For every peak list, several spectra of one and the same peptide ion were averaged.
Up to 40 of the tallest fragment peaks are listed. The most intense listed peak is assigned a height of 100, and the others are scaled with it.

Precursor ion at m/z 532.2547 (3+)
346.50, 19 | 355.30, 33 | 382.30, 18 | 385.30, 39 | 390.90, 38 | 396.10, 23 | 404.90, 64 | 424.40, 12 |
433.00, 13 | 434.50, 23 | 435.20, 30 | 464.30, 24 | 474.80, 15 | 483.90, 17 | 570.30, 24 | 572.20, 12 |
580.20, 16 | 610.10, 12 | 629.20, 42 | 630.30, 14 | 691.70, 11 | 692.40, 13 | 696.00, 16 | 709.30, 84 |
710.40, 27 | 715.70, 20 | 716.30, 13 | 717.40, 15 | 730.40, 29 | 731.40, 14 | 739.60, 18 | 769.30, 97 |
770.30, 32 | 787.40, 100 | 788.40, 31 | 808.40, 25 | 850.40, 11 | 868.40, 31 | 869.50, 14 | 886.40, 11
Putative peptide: VSHQQEVGTGYFDK (confidence 90%)
Protein match: Isocitrate lyase (aceA, P0A9G6) | Protein's organism: Escherichia coli
What each peak is: 355.30: b6 2+; 404.90: b7 2+; 474.80: b9-H2O 2+; 483.90: b9 2+; 572.20: y4; 580.20: b5; 629.20: y5; 630.30: y5 13C; 709.30: b6; 710.40: b6 13C; 730.40: y6; 731.40: y6 13C; 787.40: y7; 788.40: y7 13C; 808.40: b7; 886.40: y8

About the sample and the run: Biological source: Escherichia coli. Fragmentation was carried out by CID. Fragment m/z values are accurate only to about 0.5.